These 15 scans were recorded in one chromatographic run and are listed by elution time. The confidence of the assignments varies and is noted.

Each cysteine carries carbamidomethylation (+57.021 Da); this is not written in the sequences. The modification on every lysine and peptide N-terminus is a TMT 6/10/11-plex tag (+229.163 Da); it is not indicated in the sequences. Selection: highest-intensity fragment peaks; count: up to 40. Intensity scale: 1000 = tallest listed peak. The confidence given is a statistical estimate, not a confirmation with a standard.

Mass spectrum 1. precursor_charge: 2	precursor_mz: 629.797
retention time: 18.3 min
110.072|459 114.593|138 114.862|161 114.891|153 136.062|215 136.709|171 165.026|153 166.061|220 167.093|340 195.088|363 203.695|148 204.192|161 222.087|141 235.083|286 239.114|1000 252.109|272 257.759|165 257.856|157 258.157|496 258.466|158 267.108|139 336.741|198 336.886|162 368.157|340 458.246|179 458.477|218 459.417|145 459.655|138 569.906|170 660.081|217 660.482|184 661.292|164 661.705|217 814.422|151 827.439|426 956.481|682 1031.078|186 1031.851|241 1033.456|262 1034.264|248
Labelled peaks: no ion series assigned
Top candidate: unassigned

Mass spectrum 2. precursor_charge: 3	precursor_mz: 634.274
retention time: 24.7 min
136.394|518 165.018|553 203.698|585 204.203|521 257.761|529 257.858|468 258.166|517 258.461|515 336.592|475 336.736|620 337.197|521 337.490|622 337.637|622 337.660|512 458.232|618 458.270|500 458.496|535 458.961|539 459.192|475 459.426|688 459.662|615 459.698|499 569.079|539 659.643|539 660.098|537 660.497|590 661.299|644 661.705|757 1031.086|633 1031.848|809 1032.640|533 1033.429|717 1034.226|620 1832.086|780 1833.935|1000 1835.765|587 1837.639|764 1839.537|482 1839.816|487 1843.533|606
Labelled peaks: no ion series assigned
Top candidate: unassigned

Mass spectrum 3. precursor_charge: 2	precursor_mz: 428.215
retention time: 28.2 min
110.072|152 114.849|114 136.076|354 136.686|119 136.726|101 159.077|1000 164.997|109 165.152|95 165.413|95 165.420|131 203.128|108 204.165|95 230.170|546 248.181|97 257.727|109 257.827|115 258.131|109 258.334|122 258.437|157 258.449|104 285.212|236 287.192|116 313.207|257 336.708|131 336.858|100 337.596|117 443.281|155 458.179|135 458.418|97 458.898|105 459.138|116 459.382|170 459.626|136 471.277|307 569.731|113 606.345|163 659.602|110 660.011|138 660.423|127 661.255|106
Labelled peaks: no ion series assigned
Top candidate: unassigned

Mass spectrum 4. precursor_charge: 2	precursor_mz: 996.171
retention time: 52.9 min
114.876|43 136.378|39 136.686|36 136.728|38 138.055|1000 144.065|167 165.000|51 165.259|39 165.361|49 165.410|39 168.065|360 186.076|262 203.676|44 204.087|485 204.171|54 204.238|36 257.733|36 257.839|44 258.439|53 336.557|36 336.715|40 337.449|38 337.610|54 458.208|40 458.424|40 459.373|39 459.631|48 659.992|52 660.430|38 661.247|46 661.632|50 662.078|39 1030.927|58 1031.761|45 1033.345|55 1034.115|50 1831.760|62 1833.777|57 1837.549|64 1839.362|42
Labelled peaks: no ion series assigned
Top candidate: unidentified

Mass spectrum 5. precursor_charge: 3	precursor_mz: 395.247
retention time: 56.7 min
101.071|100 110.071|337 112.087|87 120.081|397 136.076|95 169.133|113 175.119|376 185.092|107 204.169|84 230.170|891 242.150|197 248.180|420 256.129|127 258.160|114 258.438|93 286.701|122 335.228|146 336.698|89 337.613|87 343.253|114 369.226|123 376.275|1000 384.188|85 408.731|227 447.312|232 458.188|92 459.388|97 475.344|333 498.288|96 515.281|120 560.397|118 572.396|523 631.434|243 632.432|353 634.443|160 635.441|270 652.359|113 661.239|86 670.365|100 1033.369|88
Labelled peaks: no ion series assigned
Top candidate: no reliable match

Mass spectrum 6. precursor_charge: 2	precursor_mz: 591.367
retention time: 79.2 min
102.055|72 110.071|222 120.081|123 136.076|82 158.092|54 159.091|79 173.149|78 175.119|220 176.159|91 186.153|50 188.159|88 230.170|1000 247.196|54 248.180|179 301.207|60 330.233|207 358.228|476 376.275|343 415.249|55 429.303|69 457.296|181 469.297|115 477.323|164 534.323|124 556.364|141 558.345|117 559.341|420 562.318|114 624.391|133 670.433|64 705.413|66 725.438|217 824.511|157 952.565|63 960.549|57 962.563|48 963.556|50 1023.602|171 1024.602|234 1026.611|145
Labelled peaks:
136.076,Y immonium
230.170,whole tag
330.233,a2
358.228,b2
376.275,y1
477.323,y2
705.413,b5
824.511,y5
Top candidate: GALYATK
Est. probability: 0.30

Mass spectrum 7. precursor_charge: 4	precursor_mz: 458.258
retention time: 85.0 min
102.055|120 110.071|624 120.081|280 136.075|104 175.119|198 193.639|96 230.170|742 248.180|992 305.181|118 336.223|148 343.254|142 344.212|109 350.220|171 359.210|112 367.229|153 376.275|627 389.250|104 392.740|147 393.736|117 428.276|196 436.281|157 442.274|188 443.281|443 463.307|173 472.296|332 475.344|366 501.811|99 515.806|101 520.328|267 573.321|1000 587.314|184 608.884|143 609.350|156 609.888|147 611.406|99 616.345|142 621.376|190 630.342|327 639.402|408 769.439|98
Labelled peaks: no ion series assigned
Top candidate: none found

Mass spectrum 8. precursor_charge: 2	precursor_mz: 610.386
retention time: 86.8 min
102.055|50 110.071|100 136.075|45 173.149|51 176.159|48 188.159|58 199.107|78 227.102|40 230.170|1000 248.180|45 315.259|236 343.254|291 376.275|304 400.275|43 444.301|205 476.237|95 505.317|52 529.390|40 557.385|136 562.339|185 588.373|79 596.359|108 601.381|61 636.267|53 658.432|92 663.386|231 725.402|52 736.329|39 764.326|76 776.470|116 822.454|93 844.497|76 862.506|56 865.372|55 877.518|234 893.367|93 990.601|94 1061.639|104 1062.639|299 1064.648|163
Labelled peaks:
102.055,E immonium
230.170,whole tag
315.259,a1
343.254,b1
376.275,y1
444.301,b2
505.317,y2
529.390,a3
557.385,b3
562.339,y3
601.381,parent-H2O^2+
658.432,b4
663.386,y4
776.470,y5
844.497,b6
877.518,y6
Top candidate: LTLTGEK
Est. probability: 0.95
Further peaks fit a co-eluting peptide: MDCQEIPEGYK [z=3] - b2 476.237, y3 596.359, b3 636.267, y4 725.402, b4 764.326, y5 822.454, b5 893.367

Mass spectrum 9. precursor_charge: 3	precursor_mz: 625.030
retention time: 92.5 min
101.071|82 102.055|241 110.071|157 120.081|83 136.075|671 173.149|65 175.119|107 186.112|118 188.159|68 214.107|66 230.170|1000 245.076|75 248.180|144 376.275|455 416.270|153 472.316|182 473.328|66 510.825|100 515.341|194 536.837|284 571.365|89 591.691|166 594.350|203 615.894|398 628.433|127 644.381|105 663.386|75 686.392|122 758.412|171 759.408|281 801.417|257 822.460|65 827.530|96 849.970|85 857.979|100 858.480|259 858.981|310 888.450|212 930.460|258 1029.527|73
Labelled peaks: no ion series assigned
Top candidate: none found

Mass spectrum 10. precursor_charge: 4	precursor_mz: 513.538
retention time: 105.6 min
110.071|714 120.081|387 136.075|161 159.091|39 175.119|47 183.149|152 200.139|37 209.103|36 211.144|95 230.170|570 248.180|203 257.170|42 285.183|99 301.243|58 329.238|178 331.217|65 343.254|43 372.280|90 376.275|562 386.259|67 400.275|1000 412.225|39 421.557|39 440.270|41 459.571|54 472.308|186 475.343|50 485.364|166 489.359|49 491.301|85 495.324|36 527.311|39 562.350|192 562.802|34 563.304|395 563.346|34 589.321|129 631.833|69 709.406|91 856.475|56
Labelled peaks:
110.071,H immonium
136.075,Y immonium
159.091,W immonium
230.170,whole tag
376.275,y1
421.557,b6^3+
440.270,b3^2+
459.571,b7^3+
562.350,y2
563.304,b5^2+
631.833,b6^2+
Top candidate: KYEMDHNIWK
Est. probability: 0.75

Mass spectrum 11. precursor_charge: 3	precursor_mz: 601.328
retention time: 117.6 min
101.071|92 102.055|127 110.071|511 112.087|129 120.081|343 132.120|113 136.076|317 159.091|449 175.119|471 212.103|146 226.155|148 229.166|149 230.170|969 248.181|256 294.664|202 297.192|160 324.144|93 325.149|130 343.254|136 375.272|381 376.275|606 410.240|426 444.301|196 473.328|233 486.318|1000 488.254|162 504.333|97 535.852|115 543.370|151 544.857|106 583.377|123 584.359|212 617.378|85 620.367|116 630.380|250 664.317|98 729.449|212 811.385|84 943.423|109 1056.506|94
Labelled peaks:
101.071,Q immonium
102.055,E immonium
112.087,R-NH3 immonium
159.091,W immonium
175.119,y1
230.170,whole tag
294.664,y4^2+
343.254,b1
444.301,b2
630.380,b3
729.449,b4
943.423,y7-NH3
1056.506,y8-NH3
Top candidate: LTWVLEQDRQER
Est. probability: 0.90

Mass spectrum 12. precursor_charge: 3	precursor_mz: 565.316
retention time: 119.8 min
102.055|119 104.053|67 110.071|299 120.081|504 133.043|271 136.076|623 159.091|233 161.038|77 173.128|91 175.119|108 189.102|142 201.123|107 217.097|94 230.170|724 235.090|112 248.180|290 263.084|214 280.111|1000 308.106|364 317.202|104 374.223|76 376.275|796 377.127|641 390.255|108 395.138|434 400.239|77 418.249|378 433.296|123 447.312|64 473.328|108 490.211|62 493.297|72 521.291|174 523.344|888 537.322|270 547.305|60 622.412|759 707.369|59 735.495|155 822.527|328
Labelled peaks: no ion series assigned
Top candidate: none found

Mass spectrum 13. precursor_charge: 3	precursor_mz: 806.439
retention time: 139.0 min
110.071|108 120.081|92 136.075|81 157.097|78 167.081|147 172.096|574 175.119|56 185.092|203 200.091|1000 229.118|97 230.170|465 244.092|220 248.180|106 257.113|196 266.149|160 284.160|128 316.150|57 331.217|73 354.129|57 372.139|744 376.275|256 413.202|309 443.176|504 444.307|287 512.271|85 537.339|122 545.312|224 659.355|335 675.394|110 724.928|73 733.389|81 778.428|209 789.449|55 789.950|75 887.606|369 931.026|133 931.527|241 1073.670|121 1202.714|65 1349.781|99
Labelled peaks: no ion series assigned
Top candidate: unassigned

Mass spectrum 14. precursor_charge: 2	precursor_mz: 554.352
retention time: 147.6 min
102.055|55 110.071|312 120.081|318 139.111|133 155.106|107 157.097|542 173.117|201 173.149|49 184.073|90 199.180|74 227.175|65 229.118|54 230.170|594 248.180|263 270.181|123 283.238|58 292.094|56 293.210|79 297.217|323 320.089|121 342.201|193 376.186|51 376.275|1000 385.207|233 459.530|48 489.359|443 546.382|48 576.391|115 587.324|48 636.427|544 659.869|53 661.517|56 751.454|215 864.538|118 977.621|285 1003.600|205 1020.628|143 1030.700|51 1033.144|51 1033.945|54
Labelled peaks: no ion series assigned
Top candidate: no confident match

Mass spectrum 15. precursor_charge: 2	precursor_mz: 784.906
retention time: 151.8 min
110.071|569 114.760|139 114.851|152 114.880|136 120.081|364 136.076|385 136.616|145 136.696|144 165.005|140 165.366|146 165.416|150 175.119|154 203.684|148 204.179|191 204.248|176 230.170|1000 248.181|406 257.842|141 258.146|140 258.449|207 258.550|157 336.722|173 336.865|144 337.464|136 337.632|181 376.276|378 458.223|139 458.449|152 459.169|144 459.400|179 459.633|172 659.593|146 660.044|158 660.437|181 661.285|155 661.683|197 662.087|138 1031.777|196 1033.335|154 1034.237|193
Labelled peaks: no ion series assigned
Top candidate: no confident match

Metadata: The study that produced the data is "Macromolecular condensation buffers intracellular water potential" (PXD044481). organism=Mus musculus. Sample details: material: primary lung fibroblasts; tmt channels: control, hypoosmotic, hyperosmotic, low temperature, high temperature (duplicates) mixed in one run. The proteins had been digested by trypsin. Instrument: Q Exactive (fragmentation by HCD).